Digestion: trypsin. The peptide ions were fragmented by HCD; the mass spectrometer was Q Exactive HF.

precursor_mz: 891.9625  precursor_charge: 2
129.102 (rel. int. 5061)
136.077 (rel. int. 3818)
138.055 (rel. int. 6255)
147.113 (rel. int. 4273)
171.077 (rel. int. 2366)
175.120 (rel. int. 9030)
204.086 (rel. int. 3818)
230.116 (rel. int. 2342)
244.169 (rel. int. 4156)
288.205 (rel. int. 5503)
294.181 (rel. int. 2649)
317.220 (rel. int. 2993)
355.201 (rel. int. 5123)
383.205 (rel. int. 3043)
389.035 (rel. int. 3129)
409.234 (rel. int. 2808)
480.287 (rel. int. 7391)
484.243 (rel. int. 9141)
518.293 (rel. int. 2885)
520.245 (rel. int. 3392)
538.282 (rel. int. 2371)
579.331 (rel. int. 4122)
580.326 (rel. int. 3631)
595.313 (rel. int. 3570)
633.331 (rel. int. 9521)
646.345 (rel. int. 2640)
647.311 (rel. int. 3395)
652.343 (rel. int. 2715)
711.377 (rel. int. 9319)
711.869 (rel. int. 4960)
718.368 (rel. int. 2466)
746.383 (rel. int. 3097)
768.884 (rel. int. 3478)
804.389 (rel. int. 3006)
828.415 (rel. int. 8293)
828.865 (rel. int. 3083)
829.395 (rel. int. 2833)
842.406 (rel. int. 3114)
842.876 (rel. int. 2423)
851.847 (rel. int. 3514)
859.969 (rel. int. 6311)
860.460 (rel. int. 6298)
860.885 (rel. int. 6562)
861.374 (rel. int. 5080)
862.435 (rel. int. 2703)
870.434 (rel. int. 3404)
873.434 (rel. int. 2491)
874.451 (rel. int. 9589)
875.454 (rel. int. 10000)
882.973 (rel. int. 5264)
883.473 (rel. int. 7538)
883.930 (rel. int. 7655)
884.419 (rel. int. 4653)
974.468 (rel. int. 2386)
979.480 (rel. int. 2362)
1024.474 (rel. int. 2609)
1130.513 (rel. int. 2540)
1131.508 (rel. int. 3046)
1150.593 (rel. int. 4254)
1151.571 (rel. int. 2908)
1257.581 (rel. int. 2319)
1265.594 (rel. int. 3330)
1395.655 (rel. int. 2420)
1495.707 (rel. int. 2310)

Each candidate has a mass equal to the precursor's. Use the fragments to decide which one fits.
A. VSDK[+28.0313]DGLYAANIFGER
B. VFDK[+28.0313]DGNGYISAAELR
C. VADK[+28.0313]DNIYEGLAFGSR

B.

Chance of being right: 0.90
Peaks accounted for:
m/z 136.08: immonium Y
m/z 175.12: y1
m/z 288.21: y2
m/z 518.29: b4
m/z 538.28: y10-H2O^2
m/z 633.33: b5
m/z 646.35: y6
m/z 711.38: y13^2
m/z 768.88: y14^2
m/z 804.39: b7
m/z 842.41: y15^2
m/z 1024.47: b9
m/z 1150.59: y11
m/z 1265.59: y12
m/z 1495.71: b14